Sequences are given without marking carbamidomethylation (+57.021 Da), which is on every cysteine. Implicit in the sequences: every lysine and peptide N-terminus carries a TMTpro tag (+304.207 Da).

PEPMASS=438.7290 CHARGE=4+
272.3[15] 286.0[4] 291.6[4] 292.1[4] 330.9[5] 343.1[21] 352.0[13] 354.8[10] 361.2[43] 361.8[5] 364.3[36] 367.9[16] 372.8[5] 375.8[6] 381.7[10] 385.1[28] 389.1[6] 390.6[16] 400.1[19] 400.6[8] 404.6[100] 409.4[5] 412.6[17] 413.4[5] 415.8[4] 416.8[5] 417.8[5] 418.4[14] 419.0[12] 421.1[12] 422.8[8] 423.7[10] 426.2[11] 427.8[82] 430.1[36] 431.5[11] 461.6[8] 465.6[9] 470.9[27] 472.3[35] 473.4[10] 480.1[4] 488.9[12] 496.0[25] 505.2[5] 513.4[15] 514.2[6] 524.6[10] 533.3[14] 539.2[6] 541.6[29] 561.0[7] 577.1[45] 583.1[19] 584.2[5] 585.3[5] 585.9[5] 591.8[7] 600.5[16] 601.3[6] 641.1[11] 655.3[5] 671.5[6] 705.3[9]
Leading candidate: EHRPPCAQEAPR [very high]
PTMs: only the fixed ones
Elemental formula: C67[13C]7H119N23[15N]2O22S
Monoisotopic mass: 1750.8858 Da
Mass error: +0.6 ppm
Backbone bonds with an ion: 7 of 11
Source protein: Sequestosome-1 (Sqstm1, Q64337)
Taxon: Mus musculus
Observed mass: 1750.887 Da
Order not fixed by the main ion series: E1-R3, P11-R12
Annotated peaks: 272.3 y2 +PR, 343.1 y3 +A, 472.3 y4 +E, 600.5 y5 +Q, 671.5 y6 +A, 513.4 y9++ +PPC, 364.3 b3++ +EHR, 461.6 b5++ +PP, 541.6 b6++ +C, 361.2 b6+++, 577.1 b7++ +A, 641.1 b8++ +Q, 427.8 b8+++, 473.4 y4 iso1, 601.3 y5 iso1

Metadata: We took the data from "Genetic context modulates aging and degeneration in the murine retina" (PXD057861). The sample under study is from Mus musculus. Experimental condition: material: retina; mixed conditions: nine mouse strains at 4, 12 and 18 months, both sexes, plus pooled carrier channel. Digestion protease: trypsin. The instrument in this experiment was Orbitrap Eclipse; ions were fragmented by CID. Low-resolution MS/MS; allow 0.5 m/z on fragment masses.